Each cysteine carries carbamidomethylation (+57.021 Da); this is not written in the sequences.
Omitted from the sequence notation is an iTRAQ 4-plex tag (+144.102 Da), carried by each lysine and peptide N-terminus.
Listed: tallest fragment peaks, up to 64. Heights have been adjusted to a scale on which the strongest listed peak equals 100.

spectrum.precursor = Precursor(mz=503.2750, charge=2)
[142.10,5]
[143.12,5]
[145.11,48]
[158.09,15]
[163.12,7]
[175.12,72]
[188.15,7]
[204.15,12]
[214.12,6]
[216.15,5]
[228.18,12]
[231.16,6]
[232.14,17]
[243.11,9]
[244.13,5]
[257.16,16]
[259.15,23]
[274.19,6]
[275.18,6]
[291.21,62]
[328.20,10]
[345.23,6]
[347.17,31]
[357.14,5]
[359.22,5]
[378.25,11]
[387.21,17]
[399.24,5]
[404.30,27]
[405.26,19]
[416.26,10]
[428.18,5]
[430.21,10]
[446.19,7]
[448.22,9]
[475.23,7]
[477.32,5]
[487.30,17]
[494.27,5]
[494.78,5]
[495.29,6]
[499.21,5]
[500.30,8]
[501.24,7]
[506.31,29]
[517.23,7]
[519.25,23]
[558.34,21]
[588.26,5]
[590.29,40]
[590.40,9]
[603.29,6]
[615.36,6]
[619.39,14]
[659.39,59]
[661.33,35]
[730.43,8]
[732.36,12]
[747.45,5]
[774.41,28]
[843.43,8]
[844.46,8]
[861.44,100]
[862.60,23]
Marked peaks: 175.12 [y1], 274.19 [y2], 345.23 [y3], 416.26 [y4], 487.30 [y5], 558.34 [y6], 659.39 [y7], 774.41 [y8], 232.14 [b1], 347.17 [b2], 448.22 [b3], 519.25 [b4], 590.29 [b5], 661.33 [b6], 732.36 [b7], 158.09 [y1-NH3], 257.16 [y2-NH3], 328.20 [y3-NH3], 399.24 [y4-NH3], 430.21 [b3-H2O], 501.24 [b4-H2O], 204.15 [a1], 494.27 [parent-H2O 2+], 214.12 [int. AAA], 244.13 [int. TAA], 145.11 [intact tag]
Best hit: SDTAAAAVR
Chance of being right: 0.99
Lower-ranked matches: none
Chemical formula: C38[13C]3H72N13[15N]O15; Error: -1.8 ppm; Explained intensity: 51%; Taxon: Mus musculus; Measured neutral mass: 1004.535 Da; Order taken from the database: none

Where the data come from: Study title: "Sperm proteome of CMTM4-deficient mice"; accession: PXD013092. Sample organism: Mus musculus. The sample: material: sperm; itraq mix: Cmtm4 knockout and wild type. Digestion was done with trypsin. For these measurements the instrument was Q Exactive.